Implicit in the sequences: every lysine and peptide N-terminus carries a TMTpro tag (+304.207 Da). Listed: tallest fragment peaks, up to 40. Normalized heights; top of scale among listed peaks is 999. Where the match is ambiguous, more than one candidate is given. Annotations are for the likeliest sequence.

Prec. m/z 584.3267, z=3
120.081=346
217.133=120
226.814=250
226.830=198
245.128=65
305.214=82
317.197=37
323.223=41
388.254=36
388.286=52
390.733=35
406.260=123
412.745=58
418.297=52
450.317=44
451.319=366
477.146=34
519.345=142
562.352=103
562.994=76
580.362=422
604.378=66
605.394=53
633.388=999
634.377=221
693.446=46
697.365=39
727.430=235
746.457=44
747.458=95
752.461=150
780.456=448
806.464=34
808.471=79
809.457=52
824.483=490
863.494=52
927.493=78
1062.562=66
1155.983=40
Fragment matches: {"y1": 451.32, "y2": 580.36, "y3": 727.43, "y4": 824.48, "y4++": 412.75, "b1": 406.26, "b2": 519.35, "b3": 633.39, "b4": 780.46, "b5": 927.49, "y2-H2O": 562.35, "b5-CH4SO": 863.49, "a3": 605.39, "a4": 752.46, "precursor-CH4SO+++": 562.99, "PF-CO internal": 217.13, "PF internal": 245.13, "Imm-F": 120.08, "intact tag": 305.21}
Candidate: TLNFM[Oxidation]PFEK (confidence 0.99)
Chemical formula: C69[13C]14H129N13[15N]4O21S
Mass error: -2.2 ppm
Explained intensity: 74%
Bond coverage: 8 of 8
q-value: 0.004
Species: Bdellovibrio bacteriovorus
Precursor neutral mass: 1749.958 Da
Residues the ladder does not order: none

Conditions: This one is from Bdellovibrio bacteriovorus HD100. Experimental condition: strain: HD100 and K-12 MG1655; material: cell pellet; genotype: wild type; medium: Ca/HEPES buffer. Proteins were proteolysed with trypsin. Tandem mass spectra were obtained on Orbitrap Fusion Lumos.